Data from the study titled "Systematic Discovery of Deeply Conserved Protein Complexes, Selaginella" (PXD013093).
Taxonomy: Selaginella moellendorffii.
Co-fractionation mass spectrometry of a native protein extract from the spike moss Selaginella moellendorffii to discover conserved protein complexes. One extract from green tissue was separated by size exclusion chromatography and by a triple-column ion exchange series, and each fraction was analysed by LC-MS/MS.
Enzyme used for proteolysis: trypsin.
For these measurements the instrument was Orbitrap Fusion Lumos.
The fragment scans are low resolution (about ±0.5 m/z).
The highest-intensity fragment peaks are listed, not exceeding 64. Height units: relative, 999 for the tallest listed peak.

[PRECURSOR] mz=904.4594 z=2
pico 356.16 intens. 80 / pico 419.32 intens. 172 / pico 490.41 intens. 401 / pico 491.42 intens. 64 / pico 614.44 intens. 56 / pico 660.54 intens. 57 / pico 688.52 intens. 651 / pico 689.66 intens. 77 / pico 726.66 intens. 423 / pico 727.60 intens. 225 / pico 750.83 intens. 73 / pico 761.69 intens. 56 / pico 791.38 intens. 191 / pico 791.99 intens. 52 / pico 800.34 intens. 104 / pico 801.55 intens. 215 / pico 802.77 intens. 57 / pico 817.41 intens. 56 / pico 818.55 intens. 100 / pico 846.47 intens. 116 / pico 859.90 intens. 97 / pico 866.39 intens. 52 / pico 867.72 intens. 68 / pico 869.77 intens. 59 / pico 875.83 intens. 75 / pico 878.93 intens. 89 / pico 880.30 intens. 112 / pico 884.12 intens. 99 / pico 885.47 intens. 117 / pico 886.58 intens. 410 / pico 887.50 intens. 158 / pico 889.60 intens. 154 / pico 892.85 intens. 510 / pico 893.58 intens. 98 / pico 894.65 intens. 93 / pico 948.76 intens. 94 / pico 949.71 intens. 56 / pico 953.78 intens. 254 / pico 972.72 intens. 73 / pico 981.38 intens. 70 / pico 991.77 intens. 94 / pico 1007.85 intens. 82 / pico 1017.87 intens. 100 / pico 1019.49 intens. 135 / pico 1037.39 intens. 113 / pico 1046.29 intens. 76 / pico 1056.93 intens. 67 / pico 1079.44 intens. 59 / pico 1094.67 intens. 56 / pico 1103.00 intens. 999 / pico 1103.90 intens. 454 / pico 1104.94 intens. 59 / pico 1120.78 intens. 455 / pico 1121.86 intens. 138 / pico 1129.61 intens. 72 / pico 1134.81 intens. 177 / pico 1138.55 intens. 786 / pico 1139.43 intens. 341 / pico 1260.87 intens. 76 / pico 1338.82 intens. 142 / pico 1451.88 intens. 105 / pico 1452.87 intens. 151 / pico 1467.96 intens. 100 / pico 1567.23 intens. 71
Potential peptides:
- LQVEGFDAFIPLDESK	very high, 99%
Modifications: none | Intensity explained: 22% | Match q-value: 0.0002
Annotation: 688.52 y_6; 689.66 y_6 M+1; 761.69 a_7; 801.55 y_7; 948.76 y_8; 949.71 y_8 M+1; 1007.85 b_9; 1019.49 y_9; 1120.78 b_10; 1121.86 b_10 M+1; 1134.81 y_10; 1338.82 y_12; 1467.96 y_13